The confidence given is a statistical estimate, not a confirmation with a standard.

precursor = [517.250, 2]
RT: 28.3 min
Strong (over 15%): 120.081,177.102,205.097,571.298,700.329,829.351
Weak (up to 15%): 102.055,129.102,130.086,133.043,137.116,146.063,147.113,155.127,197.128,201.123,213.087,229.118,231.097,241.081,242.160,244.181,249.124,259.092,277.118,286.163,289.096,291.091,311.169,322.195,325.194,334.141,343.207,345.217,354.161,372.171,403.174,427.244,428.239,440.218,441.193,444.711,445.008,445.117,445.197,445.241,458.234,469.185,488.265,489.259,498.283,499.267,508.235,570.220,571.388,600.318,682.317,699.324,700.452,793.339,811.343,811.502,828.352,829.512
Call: GFEELDTSK(+8)
Conf.: confident, 99%
Elemental formula: C38[13C]6H68N8[15N]2O18
Calculated mass: 1032.4855 Da
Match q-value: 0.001
Source protein: 2-dehydro-3-deoxyphosphooctonate aldolase (kdsA, Q8XDE7)
Protein's organism: Escherichia coli
Precursor neutral mass: 1032.485 Da
Residues whose order the peaks leave open: G1-F2
Peak identities: y(1) 155.13, y(2) 242.16, y(3) 343.21, y(4) 458.23, y(5)^2 286.16, b(2) 205.10, b(3) 334.14, y(1)-H2O 137.12, y(3)-H2O 325.19, y(4)-H2O 440.22, a(2) 177.10, internal-LD-CO 201.12, internal-LD 229.12, internal-EE-CO 231.10, internal-EE-H2O 241.08, internal-FE-CO 249.12, internal-EE 259.09, internal-FE 277.12, immonium E 102.06, immonium F 120.08

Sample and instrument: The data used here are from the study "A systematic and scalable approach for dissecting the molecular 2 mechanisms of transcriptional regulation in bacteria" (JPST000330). The sample is from Escherichia coli. Digested with trypsin. The fragmentation method was HCD, and the measurements were made on LTQ Orbitrap Elite.